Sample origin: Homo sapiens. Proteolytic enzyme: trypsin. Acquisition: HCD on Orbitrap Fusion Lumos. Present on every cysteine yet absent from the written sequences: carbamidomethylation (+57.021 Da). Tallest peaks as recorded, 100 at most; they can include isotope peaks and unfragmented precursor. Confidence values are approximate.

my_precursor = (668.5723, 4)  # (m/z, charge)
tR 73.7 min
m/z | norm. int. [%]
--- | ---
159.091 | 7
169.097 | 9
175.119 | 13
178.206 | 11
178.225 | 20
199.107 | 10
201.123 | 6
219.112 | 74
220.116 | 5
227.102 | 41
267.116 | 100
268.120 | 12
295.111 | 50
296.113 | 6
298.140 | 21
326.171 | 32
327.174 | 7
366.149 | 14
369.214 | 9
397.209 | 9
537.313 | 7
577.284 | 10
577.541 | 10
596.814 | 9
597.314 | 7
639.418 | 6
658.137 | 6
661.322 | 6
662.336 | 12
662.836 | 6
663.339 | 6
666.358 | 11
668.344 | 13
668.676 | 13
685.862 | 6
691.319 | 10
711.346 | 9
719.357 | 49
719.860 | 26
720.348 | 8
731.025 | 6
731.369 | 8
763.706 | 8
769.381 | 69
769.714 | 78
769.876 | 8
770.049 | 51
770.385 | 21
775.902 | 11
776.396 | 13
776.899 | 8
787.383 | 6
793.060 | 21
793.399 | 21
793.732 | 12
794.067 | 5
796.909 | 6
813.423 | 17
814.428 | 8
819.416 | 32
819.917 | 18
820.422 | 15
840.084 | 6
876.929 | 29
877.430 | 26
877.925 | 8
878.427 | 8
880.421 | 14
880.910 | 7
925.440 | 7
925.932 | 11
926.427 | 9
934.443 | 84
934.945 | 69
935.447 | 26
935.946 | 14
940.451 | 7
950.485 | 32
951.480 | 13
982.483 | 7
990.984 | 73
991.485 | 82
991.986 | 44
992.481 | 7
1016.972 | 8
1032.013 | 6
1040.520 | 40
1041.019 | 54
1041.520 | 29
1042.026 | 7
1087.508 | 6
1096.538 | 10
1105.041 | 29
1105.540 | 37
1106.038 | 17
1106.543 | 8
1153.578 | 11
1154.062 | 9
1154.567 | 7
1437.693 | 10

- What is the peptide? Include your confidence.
  YMAPEVLDDSINMK(+114.04)HFESFKR (confidence 0.99)

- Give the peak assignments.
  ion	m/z
a2	267.12
y14++	934.44
y15++ isotope	991.49
y18+++ isotope	769.71
y15++	990.98
y18+++	769.38
y14++ isotope	934.95
y16++ isotope	1041.02
y18+++ 2nd isotope	770.05
b2	295.11
y10++	719.36
y15++ 2nd isotope	991.99
int(PE)	227.10
y16++	1040.52
y17++ isotope	1105.54
y12++	819.42
int(PEV)	326.17
y7	950.49
y13++	876.93
y17++	1105.04
y16++ 2nd isotope	1041.52
y13++ isotope	877.43
y14++ 2nd isotope	935.45
y10++ isotope	719.86
y19+++	793.06
int(APE)	298.14
y19+++ isotope	793.40
y18+++ 3rd isotope	770.39
y12++ isotope	819.92
y6	813.42
y17++ 2nd isotope	1106.04
y12++ 2nd isotope	820.42
b3	366.15
y14++ 3rd isotope	935.95
y1	175.12
y7 isotope	951.48
y19+++ 2nd isotope	793.73
a2 isotope	268.12
y9++	662.34
y14-NH3++	925.93
y5	666.36
y11++	775.90
y18++++	577.28
int(PE-CO)	199.11
b6	691.32
y14-NH3++ isotope	926.43
int(APEV)	397.21
y8++	596.81
int(AP)	169.10
y6 isotope	814.43
y13++ 3rd isotope	878.43
y17++ 3rd isotope	1106.54
y13++ 2nd isotope	877.93
y14-H2O++	925.44
y15++ 3rd isotope	992.48
y4	537.31
y16++ 3rd isotope	1042.03
y8++ isotope	597.31
int(PEV) isotope	327.17
y16-NH3++	1032.01
y9++ isotope	662.84
int(SI)	201.12
y9++ 2nd isotope	663.34
b2 isotope	296.11
y19+++ 3rd isotope	794.07